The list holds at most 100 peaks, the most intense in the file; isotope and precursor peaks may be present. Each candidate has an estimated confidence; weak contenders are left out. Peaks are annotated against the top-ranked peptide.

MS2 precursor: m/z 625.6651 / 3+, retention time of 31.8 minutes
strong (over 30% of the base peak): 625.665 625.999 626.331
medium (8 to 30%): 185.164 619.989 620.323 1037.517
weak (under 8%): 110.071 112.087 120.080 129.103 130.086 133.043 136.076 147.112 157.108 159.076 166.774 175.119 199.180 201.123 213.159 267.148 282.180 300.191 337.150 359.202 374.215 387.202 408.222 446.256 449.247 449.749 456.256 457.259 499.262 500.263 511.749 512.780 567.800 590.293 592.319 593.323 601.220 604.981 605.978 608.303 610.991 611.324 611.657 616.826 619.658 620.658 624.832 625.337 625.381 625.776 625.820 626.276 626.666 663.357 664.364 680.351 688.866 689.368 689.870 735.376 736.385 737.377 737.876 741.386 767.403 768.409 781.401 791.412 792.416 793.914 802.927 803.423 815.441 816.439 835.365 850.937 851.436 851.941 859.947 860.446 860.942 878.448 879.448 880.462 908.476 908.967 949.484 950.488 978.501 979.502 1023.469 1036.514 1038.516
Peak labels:
625.999: parent^3+ M+1
625.665: parent^3+
626.331: parent^3+ M+2
619.989: parent-NH3^3+
620.323: parent-NH3^3+ M+1
626.666: parent^3+ M+3
620.658: parent-NH3^3+ M+2
1036.514: y10
878.448: y8
879.448: y8 M+1
175.119: y1
850.937: b16^2+
851.436: b16^2+ M+1
592.319: y5
663.357: y6
664.364: y6 M+1
593.323: y5 M+1
300.191: int. VLS
112.087: imm(R-NH3)
949.484: y9
908.476: b8-H2O
374.215: y3
282.180: int. VLS-H2O
120.080: imm(F)
791.412: y7
851.941: b16^2+ M+2
157.108: y1-H2O
619.658: parent-H2O^3+
Sequence: (carb)-PEQTKVLSASQAFAAQR
Posterior probability: 0.90
Could also be: RNLDIERPTYTNLNR, probability 0.05
Different peptides fit this precursor.
Modified residues: carbamylation on the N-terminus
Theoretical neutral mass: 1873.9646 Da
Precursor mass error: +4.7 ppm
Bond coverage: 8 of 16
Species: Homo sapiens
Measured neutral mass: 1873.973 Da
Stretches of unproven order: P1-L7, F13-A14, A15-Q16

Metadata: This one is from Homo sapiens. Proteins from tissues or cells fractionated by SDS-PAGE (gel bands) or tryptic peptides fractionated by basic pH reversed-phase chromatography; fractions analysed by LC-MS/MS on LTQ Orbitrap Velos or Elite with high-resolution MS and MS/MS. Conditions of this sample: clinical group: histologically normal; time: adult; material: kidney; extract: SDS-PAGE gel protein fractionation; method: gel fractionation, LTQ Orbitrap Velos; fraction: 18. Fragmentation by HCD.